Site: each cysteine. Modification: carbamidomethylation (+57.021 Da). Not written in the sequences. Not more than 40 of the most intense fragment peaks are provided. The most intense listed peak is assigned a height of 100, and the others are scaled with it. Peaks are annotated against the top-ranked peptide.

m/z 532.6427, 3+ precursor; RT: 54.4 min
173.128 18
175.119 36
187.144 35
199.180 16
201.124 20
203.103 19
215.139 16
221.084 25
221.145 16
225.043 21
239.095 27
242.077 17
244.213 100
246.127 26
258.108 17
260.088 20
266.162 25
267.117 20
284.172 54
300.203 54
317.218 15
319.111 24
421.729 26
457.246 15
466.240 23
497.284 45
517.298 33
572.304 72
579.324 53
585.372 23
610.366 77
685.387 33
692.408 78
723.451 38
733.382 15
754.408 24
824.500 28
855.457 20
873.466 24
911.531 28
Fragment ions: 610.366 is y_5, 572.304 is b_5, 284.172 is y_2, 497.284 is y_4, 723.451 is y_6, 685.387 is b_6, 824.500 is y_7, 911.531 is y_8, 266.162 is y_2-H2O, 754.408 is b_7-H2O, 873.466 is b_8, 855.457 is b_8-H2O
Candidates:
  KIQSDISTLINVHK, 99%
Modifications: none | Elemental formula: C70H122N20O22 | Theoretical neutral mass: 1594.9043 Da | Error: +1.3 ppm | Cleavages seen: 7 of 13 | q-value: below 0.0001

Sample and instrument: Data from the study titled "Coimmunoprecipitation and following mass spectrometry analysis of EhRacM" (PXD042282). The sample material stems from Entamoeba histolytica HM-1:IMSS. Sample details: strain: HM-1:IMSS; material: trophozoites; genotype: empty vector (pEhEx-HA mock); treatment: DSP crosslinking; medium: BIS medium; extract: anti-HA co-immunoprecipitation eluate. Proteolysis was carried out with trypsin. The spectra were recorded on Orbitrap Fusion Lumos.